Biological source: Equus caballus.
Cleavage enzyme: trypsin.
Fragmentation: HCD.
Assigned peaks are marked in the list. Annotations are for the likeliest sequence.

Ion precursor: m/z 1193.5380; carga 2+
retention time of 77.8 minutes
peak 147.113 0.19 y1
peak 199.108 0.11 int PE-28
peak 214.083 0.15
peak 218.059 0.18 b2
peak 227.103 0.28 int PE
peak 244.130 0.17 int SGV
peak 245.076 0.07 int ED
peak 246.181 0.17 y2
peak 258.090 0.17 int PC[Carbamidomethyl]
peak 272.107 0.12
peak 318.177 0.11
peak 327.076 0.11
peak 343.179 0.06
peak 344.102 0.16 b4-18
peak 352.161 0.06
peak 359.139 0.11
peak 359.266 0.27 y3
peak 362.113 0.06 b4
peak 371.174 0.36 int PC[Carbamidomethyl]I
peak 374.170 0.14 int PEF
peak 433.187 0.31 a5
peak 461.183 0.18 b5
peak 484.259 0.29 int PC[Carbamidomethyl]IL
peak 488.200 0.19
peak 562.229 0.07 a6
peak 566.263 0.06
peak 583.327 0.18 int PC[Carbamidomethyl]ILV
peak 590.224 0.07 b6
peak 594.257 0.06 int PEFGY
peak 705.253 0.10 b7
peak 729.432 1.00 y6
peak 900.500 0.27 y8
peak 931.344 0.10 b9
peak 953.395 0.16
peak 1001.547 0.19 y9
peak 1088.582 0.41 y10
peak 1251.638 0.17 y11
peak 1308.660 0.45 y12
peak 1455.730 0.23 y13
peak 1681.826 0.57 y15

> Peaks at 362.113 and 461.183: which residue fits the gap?
Difference 99.070, in line with valine (V) (residue mass 99.068).

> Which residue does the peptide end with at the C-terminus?
Lysine, i.e. K.

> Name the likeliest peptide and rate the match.
GC[Carbamidomethyl]SGVEDPEFGYSTGNPC[Carbamidomethyl]ILVK, 99%

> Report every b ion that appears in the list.
b2, b4, b5, b6, b7 and b9.

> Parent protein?
Sodium/potassium-transporting ATPase subunit beta-3 (ATP1B3, A0A9L0T1L3), residues 323 to 344 (not unique: other genes encoding it, 2).

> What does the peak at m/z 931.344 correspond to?
m/z 931.344 represents b9, namely the first 9 residues (GCSGVEDPE), charge 1+.